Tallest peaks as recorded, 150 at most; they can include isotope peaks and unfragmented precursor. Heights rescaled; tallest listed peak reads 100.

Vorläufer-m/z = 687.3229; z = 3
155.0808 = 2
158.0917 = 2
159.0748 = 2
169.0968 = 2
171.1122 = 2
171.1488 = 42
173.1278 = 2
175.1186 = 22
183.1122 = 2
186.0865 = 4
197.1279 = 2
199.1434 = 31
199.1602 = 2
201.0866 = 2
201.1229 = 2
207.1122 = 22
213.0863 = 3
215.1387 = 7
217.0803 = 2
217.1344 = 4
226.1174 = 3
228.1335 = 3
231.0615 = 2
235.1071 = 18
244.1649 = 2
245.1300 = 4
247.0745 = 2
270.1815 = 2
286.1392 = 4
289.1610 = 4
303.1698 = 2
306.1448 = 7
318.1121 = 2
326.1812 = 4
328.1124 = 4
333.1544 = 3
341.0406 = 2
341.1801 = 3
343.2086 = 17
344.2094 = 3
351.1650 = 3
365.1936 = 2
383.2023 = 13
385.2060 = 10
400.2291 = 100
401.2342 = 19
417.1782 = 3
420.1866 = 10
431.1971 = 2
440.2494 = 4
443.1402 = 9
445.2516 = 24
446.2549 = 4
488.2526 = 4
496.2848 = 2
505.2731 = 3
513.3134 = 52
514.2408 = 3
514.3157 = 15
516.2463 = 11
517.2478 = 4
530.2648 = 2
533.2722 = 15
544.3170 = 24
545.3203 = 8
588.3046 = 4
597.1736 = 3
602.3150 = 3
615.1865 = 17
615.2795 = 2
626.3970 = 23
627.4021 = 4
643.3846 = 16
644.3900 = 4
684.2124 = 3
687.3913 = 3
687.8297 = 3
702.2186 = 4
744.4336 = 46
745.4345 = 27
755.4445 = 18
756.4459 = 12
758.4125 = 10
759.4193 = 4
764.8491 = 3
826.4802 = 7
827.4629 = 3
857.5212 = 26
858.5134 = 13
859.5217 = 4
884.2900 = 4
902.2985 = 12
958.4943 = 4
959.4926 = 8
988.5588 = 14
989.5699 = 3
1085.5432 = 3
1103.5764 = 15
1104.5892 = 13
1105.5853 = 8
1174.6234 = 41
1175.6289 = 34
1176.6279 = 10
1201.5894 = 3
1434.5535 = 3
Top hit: SFANLPDDDGDSAELLGPAR
Conf.: very high, 99%
Theoretical neutral mass: 2058.9494 Da
Precursor error: -1.2 ppm
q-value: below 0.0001
Organism: Pseudomonas aeruginosa
Precursor neutral mass: 2058.947 Da
Order taken from the database: S1-F2, P6-S12, P18-A19
What each peak is: 155.0808 int. GP | 158.0917 y1-NH3 | 159.0748 int. SA | 169.0968 int. PA | 171.1122 int. LG | 175.1186 y1 | 186.0865 int. AN | 201.0866 int. AE | 207.1122 a2 | 213.0863 int. PD | 226.1174 int. GPA | 228.1335 int. NL | 231.0615 int. DD | 235.1071 b2 | 306.1448 b3 | 326.1812 y3-NH3 | 328.1124 int. PDD | 333.1544 int. FAN | 343.2086 y3 | 344.2094 y3 isotope | 383.2023 y4-NH3 | 400.2291 y4 | 401.2342 y4 isotope | 420.1866 b4 | 443.1402 int. PDDD | 496.2848 y5-NH3 | 505.2731 a5 | 513.3134 y5 | 514.3157 y5 isotope | 516.2463 b5-NH3 | 517.2478 b5-NH3 isotope | 533.2722 b5 | 615.1865 int. PDDDGD | 626.3970 y6 | 627.4021 y6 isotope | 755.4445 y7 | 756.4459 y7 isotope | 826.4802 y8 | 1434.5535 b14
Probable second peptide in the scan: VVADMLTVVGVNR [z=2] - 199.1434 b2 | 270.1815 b3 | 289.1610 y2 | 385.2060 b4 | 445.2516 y4 | 544.3170 y5 | 643.3846 y6 | 744.4336 y7 | 857.5212 y8 | 988.5588 y9 | 1174.6234 y11

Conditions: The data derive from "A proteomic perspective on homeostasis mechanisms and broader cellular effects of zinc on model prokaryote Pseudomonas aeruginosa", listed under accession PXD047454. Material from Pseudomonas aeruginosa PAO1 was analysed. Conditions of this sample: material: cells; medium: M9 minimal medium; time: 16 h (mid-log phase). Enzyme: trypsin. Mass spectrometer: Q Exactive.